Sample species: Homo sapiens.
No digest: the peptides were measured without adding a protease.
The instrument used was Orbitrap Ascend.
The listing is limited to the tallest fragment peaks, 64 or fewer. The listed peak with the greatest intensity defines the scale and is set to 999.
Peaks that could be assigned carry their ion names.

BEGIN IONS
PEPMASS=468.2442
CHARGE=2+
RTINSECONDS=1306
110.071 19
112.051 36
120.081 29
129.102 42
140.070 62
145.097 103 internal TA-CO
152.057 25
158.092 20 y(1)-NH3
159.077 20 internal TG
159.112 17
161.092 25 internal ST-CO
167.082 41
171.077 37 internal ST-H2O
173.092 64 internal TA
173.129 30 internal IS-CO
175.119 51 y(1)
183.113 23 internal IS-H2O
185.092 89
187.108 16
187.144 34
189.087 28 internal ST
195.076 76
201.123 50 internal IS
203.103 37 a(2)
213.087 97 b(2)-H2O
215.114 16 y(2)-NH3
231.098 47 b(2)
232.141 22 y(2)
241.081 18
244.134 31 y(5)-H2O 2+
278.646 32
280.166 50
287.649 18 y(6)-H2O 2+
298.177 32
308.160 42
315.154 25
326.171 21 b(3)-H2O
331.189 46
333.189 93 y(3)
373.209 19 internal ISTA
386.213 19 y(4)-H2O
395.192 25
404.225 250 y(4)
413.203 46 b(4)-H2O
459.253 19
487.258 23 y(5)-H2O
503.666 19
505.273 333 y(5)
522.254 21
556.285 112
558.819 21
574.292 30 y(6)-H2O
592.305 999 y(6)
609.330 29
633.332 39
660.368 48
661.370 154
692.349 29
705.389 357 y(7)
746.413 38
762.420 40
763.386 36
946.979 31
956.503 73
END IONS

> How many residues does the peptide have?
Number of residues: 9.

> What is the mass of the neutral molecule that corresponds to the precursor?
Computed: 934.474 Da. Method: (m/z − 1.00728) × 2.

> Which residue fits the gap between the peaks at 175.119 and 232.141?
The spacing comes out at 57.022. That corresponds to glycine (G), residue mass 57.021.

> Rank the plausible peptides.
1) ETISTATGR (near certain, 99%)

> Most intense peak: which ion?
m/z 592.305 is assigned as y(6), that is, the last 6 residues (STATGR), charge 1+.